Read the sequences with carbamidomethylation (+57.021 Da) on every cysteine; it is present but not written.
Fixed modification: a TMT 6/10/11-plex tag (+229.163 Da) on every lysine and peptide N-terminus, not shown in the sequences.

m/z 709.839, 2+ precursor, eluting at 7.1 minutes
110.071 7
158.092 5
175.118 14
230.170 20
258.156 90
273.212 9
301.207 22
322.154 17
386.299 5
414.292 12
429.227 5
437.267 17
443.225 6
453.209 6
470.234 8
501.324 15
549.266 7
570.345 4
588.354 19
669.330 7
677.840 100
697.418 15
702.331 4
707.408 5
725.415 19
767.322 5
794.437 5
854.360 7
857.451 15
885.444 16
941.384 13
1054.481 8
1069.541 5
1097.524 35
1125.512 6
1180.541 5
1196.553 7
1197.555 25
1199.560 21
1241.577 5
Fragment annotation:
  175.12 y1
  322.15 y2
  301.21 b1
  414.29 b2
  501.32 b3
  588.35 b4
  725.42 b5
  885.44 b6
  443.23 b6(2+)
  1097.52 b8
  549.27 b8(2+)
  158.09 y1-NH3
  258.16 y2-CH4SO
  470.23 y4-CH4SO
  767.32 y6-CH4SO
  854.36 y7-CH4SO
  941.38 y8-CH4SO
  570.35 b4-H2O
  707.41 b5-H2O
  273.21 a1
  386.30 a2
  697.42 a5
  857.45 a6
  677.84 parent-CH4SO(2+)
  110.07 Imm-H
  230.17 tag ion
Hits: {"ALSSHCPDM(+15.99)R": 0.99}
Theoretical neutral mass: 1417.6645 Da; Matched intensity: 79%; Backbone bonds with an ion: 8 of 9; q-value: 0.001

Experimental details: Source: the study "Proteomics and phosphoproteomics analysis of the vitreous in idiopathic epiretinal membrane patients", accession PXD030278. The specimen is from Homo sapiens. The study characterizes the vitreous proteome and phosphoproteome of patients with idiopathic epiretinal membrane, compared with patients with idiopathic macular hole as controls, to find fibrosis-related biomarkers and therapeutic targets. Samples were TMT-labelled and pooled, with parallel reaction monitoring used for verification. Experimental condition: material: vitreous humor. Proteins were subjected to digestion with trypsin. Run on Orbitrap Exploris 480, fragmented with HCD.